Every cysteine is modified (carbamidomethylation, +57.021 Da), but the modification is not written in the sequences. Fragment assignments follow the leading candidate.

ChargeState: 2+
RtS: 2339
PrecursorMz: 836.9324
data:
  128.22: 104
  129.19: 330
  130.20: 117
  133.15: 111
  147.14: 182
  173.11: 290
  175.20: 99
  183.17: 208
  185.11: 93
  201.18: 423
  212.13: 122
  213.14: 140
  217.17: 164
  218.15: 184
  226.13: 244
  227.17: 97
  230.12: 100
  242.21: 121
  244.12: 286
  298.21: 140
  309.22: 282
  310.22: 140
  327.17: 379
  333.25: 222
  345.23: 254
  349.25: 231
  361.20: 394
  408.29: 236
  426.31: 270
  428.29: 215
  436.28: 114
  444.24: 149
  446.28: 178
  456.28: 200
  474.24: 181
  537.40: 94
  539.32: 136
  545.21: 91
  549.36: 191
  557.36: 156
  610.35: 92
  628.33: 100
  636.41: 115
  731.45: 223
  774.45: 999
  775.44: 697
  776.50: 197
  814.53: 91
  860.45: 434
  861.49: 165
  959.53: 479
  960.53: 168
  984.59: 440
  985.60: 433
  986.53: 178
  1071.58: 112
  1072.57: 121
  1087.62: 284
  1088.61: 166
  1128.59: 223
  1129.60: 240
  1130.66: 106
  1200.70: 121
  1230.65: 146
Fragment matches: -
ID: unknown
Neutral mass: 1671.850 Da

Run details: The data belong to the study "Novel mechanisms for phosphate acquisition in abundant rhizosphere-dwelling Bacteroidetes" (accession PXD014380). Species: Flavobacterium sp. 316. Experimental condition: strain: DSM2064 (UW101); treatment: phosphate replete; dose: 1.4 mM KH2PO4; medium: Minimal A medium with glucose. The digest was prepared with trypsin. The data come from Orbitrap Fusion ETD. Fragment tolerance: 0.5 m/z.